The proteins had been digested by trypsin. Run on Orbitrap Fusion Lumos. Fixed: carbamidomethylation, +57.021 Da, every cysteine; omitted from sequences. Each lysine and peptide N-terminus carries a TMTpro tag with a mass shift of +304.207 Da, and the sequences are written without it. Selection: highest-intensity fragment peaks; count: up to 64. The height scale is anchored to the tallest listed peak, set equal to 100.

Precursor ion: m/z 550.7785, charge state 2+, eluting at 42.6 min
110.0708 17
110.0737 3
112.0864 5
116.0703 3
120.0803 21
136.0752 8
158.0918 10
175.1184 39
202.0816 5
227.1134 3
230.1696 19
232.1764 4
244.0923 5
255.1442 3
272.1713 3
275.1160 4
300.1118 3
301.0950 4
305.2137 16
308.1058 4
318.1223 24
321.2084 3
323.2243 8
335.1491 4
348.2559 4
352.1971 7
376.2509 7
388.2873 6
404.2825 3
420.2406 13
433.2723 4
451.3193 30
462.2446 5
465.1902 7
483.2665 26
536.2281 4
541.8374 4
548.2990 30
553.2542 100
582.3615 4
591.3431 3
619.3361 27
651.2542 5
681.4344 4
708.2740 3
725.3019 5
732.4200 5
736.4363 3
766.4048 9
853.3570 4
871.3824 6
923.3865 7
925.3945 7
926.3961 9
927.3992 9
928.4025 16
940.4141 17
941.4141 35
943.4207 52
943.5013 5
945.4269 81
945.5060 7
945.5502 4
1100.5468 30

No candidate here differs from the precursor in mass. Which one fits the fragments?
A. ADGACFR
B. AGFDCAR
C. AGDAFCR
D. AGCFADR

AGDAFCR, option C.

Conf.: 0.99
Ions assigned: 112.09 is Imm-R-NH3 | 120.08 is Imm-F | 158.09 is y1-NH3 | 175.12 is y1 | 244.09 is internal GDA | 305.21 is whole tag | 318.12 is y2-NH3 | 335.15 is y2 | 348.26 is a1 | 376.25 is b1 | 433.27 is b2 | 465.19 is y3-NH3 | 536.23 is y4-NH3 | 548.30 is b3 | 553.25 is y4 | 591.34 is a4 | 619.34 is b4 | 651.25 is y5-NH3 | 708.27 is y6-NH3 | 725.30 is y6 | 766.40 is b5 | 1100.55 is prec